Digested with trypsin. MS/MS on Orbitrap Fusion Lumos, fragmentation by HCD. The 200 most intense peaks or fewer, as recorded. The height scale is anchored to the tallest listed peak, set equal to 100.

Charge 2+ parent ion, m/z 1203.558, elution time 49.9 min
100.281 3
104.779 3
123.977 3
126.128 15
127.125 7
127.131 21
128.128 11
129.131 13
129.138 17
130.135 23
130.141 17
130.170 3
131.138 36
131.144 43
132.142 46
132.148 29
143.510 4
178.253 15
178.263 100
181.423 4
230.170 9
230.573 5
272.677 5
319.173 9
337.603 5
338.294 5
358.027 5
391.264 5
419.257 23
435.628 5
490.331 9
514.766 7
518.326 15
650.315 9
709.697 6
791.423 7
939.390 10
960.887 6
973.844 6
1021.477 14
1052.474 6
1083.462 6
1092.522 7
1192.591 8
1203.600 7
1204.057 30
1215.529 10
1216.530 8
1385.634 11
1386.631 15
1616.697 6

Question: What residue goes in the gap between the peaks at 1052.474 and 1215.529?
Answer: Difference 163.055, in line with tyrosine (Y) (residue mass 163.063).

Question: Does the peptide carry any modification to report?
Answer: Yes, it has a TMTpro tag on the N-terminus and carbamidomethylation on C12.

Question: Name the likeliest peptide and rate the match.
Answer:
1) [+304.2071]-NVSADDDAVYIC[+57.0215]ETTEGSR, 99%

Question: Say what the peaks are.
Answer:
ion	m/z
reporter	126.128
reporter	127.125
reporter	127.131
reporter	128.128
reporter	129.131
reporter	129.138
reporter	130.135
reporter	130.141
reporter	131.138
reporter	131.144
reporter	132.142
reporter	132.148
y3+	319.173
a1+	391.264
b1+	419.257
a2+	490.331
b2+	518.326
y6+	650.315
b5+	791.423
y8+	939.390
b7+	1021.477
y9+	1052.474
b8+	1092.522
y10+	1215.529
y10+ 13C	1216.530
y12+	1385.634
y12+ 13C	1386.631